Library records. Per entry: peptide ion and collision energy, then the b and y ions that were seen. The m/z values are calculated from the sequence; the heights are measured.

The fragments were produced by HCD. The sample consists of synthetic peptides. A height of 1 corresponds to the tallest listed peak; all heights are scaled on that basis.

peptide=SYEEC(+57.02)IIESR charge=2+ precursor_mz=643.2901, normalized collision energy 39
-----
175.119  0.39 <y(1)>
251.103  0.53 <b(2)>
262.151  1.00 <y(2)>
380.145  0.11 <b(3)>
391.194  0.40 <y(3)>
504.278  0.67 <y(4)>
509.188  0.02 <b(4)>
617.362  0.40 <y(5)>
777.392  0.61 <y(6)>
906.435  0.52 <y(7)>
1035.478  0.55 <y(8)>
-----

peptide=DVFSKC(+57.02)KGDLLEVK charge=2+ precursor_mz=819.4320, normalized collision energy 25
-----
147.113  0.46 <y(1)>
215.103  0.29 <b(2)>
246.181  0.79 <y(2)>
362.171  0.25 <b(3)>
375.224  0.20 <y(3)>
449.203  0.10 <b(4)>
488.308  0.10 <y(4)>
577.298  0.11 <b(5)>
595.334  0.15 <y(10)^2+>
601.392  0.44 <y(5)>
638.850  0.43 <y(11)^2+>
696.845  0.38 <b(12)^2+>
712.384  1.00 <y(12)^2+>
746.379  0.74 <b(13)^2+>
761.919  0.74 <y(13)^2+>
773.440  0.27 <y(7)>
865.424  0.14 <b(7)>
901.535  0.18 <y(8)>
1037.472  0.26 <b(9)>
1061.566  0.49 <y(9)>
1189.661  0.13 <y(10)>
1263.640  0.18 <b(11)>
1276.693  0.15 <y(11)>
1392.683  0.17 <b(12)>
-----

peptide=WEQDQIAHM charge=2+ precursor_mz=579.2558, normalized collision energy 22
-----
150.058  0.03 <y(1)>
287.117  0.21 <y(2)>
316.129  0.67 <b(2)>
358.154  0.24 <y(3)>
421.695  0.09 <y(7)^2+>
444.188  0.10 <b(3)>
471.238  0.18 <y(4)>
504.730  0.18 <b(8)^2+>
559.215  0.09 <b(4)>
599.297  0.12 <y(5)>
687.273  0.04 <b(5)>
714.324  0.33 <y(6)>
800.357  0.04 <b(6)>
842.383  1.00 <y(7)>
871.394  0.05 <b(7)>
971.425  0.31 <y(8)>
-----

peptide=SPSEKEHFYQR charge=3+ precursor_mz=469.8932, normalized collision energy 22
-----
175.119  0.02 <y(1)>
185.092  0.17 <b(2)>
303.178  0.02 <y(2)>
307.158  0.07 <y(4)^2+>
375.688  0.04 <y(5)^2+>
398.185  0.16 <b(7)^2+>
401.167  0.02 <b(4)>
440.209  0.02 <y(6)^2+>
466.241  0.17 <y(3)>
471.719  0.14 <b(8)^2+>
504.257  0.10 <y(7)^2+>
568.778  0.10 <y(8)^2+>
612.294  1.00 <y(9)^2+>
613.309  0.33 <y(4)>
617.280  0.02 <b(10)^2+>
658.304  0.01 <b(6)>
660.820  0.12 <y(10)^2+>
750.368  0.01 <y(5)>
795.363  0.02 <b(7)>
-----

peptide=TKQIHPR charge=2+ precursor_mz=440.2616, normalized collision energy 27
-----
175.119  0.04 <y(1)>
230.150  0.27 <b(2)>
272.172  0.26 <y(2)>
325.690  0.04 <y(5)^2+>
358.208  0.14 <b(3)>
389.738  0.18 <y(6)^2+>
409.231  0.23 <y(3)>
471.293  0.05 <b(4)>
522.315  0.35 <y(4)>
608.352  0.11 <b(5)>
650.373  1.00 <y(5)>
-----

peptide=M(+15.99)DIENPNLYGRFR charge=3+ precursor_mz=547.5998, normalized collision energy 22
-----
263.070  0.24 <b(2)>
376.154  0.24 <b(3)>
505.196  0.03 <b(4)>
511.780  0.37 <y(8)^2+>
568.802  0.36 <y(9)^2+>
619.239  0.02 <b(5)>
633.323  1.00 <y(10)^2+>
689.865  0.52 <y(11)^2+>
747.378  0.23 <y(12)^2+>
-----

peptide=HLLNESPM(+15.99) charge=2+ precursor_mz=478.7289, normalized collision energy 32
-----
166.053  0.21 <y(1)>
251.150  0.34 <b(2)>
263.106  1.00 <y(2)>
350.138  0.04 <y(3)>
364.234  0.07 <b(3)>
478.277  0.11 <b(4)>
607.320  0.11 <b(5)>
694.352  0.13 <b(6)>
791.405  0.01 <b(7)>
-----

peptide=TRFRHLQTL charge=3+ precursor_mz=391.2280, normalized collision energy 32
-----
132.102  0.46 <y(1)>
233.150  0.21 <y(2)>
258.156  0.04 <b(2)>
281.166  0.14 <b(4)^2+>
349.696  1.00 <b(5)^2+>
405.224  0.03 <b(3)>
406.238  0.80 <b(6)^2+>
470.267  0.89 <b(7)^2+>
520.791  0.13 <b(8)^2+>
561.326  0.32 <b(4)>
-----

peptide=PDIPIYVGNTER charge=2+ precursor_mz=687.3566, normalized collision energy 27
-----
175.119  0.01 <y(1)>
213.087  0.60 <b(2)>
326.171  0.28 <b(3)>
423.224  0.04 <b(4)>
524.775  0.21 <y(9)^2+>
536.308  0.02 <b(5)>
576.274  0.11 <y(5)>
581.317  0.08 <y(10)^2+>
675.342  0.09 <y(6)>
699.371  0.02 <b(6)>
798.440  0.01 <b(7)>
838.405  0.19 <y(7)>
951.489  0.08 <y(8)>
1048.542  1.00 <y(9)>
1161.626  0.03 <y(10)>
1276.653  0.03 <y(11)>
-----

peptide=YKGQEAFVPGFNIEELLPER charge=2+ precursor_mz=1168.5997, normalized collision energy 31
-----
175.119  0.04 <y(1)>
292.166  0.06 <b(2)>
401.214  0.13 <y(3)>
477.246  0.03 <b(4)>
514.298  0.03 <y(4)>
606.288  0.04 <b(5)>
627.382  0.03 <y(5)>
677.325  0.06 <b(6)>
756.425  0.04 <y(6)>
824.394  0.11 <b(7)>
885.468  0.02 <y(7)>
923.462  0.27 <b(8)>
998.552  0.01 <y(8)>
1087.068  0.02 <y(19)^2+>
1112.595  0.04 <y(9)>
1259.663  0.02 <y(10)>
1316.684  0.04 <y(11)>
1413.737  1.00 <y(12)>
1512.806  0.13 <y(13)>
1659.874  0.09 <y(14)>
1730.911  0.06 <y(15)>
1859.954  0.03 <y(16)>
-----

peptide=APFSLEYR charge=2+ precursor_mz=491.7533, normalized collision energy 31
-----
169.097  0.22 <b(2)>
175.119  0.06 <y(1)>
316.166  0.04 <b(3)>
338.182  0.24 <y(2)>
456.235  0.42 <y(7)^2+>
467.225  0.11 <y(3)>
580.309  0.19 <y(4)>
667.341  0.92 <y(5)>
814.409  1.00 <y(6)>
911.462  0.11 <y(7)>
-----

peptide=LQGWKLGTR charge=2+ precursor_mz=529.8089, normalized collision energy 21
-----
175.119  0.07 <y(1)>
242.150  0.64 <b(2)>
299.171  0.11 <b(3)>
333.188  0.17 <y(3)>
409.238  0.32 <y(7)^2+>
446.272  0.24 <y(4)>
473.267  0.44 <y(8)^2+>
485.251  0.11 <b(4)>
574.367  0.27 <y(5)>
613.346  0.07 <b(5)>
726.430  0.08 <b(6)>
760.446  0.08 <y(6)>
817.468  1.00 <y(7)>
884.499  0.04 <b(8)>
-----